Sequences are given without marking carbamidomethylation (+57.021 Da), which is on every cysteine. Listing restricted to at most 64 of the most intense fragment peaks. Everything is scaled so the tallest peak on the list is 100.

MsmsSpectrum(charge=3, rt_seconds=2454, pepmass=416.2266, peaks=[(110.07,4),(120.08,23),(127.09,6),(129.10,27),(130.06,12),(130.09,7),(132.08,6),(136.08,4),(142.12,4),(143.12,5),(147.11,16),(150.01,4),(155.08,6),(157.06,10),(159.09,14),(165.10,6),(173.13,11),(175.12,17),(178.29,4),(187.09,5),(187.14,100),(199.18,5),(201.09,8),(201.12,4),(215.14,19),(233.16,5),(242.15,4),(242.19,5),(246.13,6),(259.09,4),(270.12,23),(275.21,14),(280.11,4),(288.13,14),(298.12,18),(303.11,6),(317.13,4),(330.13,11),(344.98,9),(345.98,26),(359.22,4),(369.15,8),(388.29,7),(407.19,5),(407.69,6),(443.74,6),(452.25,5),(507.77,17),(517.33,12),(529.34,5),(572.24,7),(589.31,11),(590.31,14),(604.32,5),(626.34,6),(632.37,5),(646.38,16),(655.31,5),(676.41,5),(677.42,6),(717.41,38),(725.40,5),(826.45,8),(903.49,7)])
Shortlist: {"TIEWAEEIKK": "confident"}
Molecular formula: C57H91N13O18 | Monoisotopic mass: 1245.6605 Da | Mass error: -2.0 ppm | Explained intensity: 45% | Bonds covered: 8 of 9 | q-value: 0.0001 | Source protein: Ubiquitin-associated protein 1 (UBAP1, Q9NZ09) | Taxon: Homo sapiens | Observed mass: 1245.658 Da
Ion assignments:
y1-H2O+ 129.10
y1-NH3+ 130.09
y1+ 147.11
immonium W 159.09
a2+ 187.14
b2+ 215.14
y2+ 275.21
int. AEE 330.13
y3+ 388.29
y7-NH3++ 443.74
y7++ 452.25
y8-H2O++ 507.77
y4+ 517.33
y5+ 646.38
y6+ 717.41
y7+ 903.49

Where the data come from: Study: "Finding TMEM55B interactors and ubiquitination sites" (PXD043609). Organism(s): Homo sapiens. Sample details: strain: U2OS; material: cells; genotype: overexpression of TMEM55B-GFP; extract: GFP immunoprecipitation, gel bands. Cleaved with trypsin. Spectra from Orbitrap Fusion Lumos, fragmentation method HCD.